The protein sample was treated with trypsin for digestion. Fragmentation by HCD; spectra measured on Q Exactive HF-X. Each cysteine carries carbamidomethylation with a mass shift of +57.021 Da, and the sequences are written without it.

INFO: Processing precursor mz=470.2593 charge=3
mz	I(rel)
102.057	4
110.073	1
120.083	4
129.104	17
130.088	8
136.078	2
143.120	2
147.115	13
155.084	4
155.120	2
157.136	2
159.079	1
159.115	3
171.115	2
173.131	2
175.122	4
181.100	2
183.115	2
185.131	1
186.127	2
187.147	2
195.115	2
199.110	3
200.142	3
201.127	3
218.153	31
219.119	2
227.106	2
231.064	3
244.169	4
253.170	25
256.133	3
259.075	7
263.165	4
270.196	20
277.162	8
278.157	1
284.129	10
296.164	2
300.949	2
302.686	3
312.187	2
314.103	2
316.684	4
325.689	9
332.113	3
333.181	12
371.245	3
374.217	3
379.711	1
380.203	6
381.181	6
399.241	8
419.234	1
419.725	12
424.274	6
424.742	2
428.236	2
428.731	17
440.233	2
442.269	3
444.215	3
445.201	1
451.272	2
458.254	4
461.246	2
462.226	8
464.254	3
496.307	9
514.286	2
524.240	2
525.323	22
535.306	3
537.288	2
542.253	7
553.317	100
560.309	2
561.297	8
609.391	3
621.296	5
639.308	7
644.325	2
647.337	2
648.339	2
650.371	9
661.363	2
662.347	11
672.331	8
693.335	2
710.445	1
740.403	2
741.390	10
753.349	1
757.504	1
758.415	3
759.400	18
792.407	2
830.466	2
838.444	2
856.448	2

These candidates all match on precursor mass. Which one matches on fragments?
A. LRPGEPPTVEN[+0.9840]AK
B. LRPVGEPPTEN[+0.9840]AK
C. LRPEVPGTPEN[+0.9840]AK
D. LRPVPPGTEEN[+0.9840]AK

Selected: A, LRPGEPPTVEN[+0.9840]AK.

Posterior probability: 99%
Annotation: 102.057: imm E; 129.104: y1-H2O; 130.088: y1-NH3; 147.115: y1; 155.084: internal-PG; 171.115: internal-PT-CO; 175.122: b3-H2O++; 181.100: internal-PT-H2O; 195.115: internal-PP; 199.110: internal-PT; 200.142: y2-H2O; 201.127: y2-NH3; 218.153: y2; 227.106: internal-EP; 253.170: b2-NH3; 270.196: b2; 277.162: b5++; 284.129: internal-PGE; 296.164: internal-PPT; 316.684: b6-H2O++; 325.689: b6++; 333.181: y3; 374.217: b7++; 380.203: y7++; 381.181: internal-PGEP; 419.725: y8-H2O++; 424.274: b4; 424.742: b8++; 428.731: y8++; 440.233: internal-RPGE; 444.215: y4-H2O; 445.201: y4-NH3; 462.226: y4; 464.254: p-H2O+++; 525.323: a5; 535.306: b5-H2O; 542.253: internal-PTVEN[+0.9840]; 553.317: b5; 561.297: y5; 639.308: internal-PPTVEN[+0.9840]; 648.339: y12++; 650.371: b6; 662.347: y6; 741.390: y7-H2O; 759.400: y7; 830.466: b8-H2O; 838.444: y8-H2O; 856.448: y8